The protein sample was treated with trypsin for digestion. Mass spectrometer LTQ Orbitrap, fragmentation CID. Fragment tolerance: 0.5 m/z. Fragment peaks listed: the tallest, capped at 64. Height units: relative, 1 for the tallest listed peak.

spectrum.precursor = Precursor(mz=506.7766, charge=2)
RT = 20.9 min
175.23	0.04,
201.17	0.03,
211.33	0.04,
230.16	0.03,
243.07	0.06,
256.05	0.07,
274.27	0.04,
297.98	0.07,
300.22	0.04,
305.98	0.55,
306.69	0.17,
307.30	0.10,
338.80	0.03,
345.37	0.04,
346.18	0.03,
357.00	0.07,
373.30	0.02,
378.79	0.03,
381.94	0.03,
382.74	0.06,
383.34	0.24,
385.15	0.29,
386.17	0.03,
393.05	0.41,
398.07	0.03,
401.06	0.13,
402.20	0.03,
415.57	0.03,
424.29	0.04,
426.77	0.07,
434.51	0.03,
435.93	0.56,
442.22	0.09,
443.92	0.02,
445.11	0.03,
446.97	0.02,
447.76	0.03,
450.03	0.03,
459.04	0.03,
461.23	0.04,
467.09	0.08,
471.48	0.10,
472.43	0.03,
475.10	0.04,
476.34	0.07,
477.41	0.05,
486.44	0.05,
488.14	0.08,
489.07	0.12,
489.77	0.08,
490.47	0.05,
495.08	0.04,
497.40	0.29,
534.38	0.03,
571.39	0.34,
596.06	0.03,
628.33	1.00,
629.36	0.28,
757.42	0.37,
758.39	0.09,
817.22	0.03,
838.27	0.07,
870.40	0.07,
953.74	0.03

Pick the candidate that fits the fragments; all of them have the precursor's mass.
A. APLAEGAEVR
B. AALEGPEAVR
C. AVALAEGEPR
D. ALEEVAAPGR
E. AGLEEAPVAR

Final answer: B, AALEGPEAVR.

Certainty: 0.99
Matched peaks:
175.23 → y1
274.27 → y2
571.39 → y5
628.33 → y6
757.42 → y7
870.40 → y8
435.93 → y8++
471.48 → y9++
385.15 → b4
442.22 → b5
424.29 → b5-H2O
386.17 → b4 isotope
629.36 → y6 isotope
758.39 → y7 isotope